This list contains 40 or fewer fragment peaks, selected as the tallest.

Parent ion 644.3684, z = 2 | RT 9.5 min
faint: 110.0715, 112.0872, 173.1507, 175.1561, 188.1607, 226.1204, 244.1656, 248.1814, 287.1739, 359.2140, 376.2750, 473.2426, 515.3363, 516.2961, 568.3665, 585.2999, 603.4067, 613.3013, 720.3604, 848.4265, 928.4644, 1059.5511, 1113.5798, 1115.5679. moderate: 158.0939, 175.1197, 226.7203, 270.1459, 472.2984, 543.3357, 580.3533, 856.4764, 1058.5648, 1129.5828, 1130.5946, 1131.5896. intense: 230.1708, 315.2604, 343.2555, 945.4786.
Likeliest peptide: (tmt)-LPQSSNVSAR
Certainty: 99%
Molecular formula: C51[13C]4H95N16[15N]O18 | Monoisotopic mass: 1286.7146 Da | Precursor error: +6.0 ppm | Matched intensity: 57% | Bond coverage: 5 of 9 | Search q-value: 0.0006 | Residues the ladder does not order: S4-N6, V7-A9
Peak identities: whole tag = 230.1708; y9 = 945.4786; b1 = 343.2555; a1 = 315.2604; y1 = 175.1197; b6 = 856.4764; y1-NH3 = 158.0939; y7 = 720.3604; b3 = 568.3665; int. PQSSNV = 613.3013; Imm-R-NH3 = 112.0872; y8 = 848.4265; y9^2 = 473.2426

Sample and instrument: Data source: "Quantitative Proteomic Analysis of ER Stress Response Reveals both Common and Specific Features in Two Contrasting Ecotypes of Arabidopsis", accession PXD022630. The origin of the sample is Arabidopsis thaliana. Recorded for this sample: material: whole seedlings. The proteins underwent trypsin digestion. Precursors were fragmented using HCD; instrument: Q Exactive.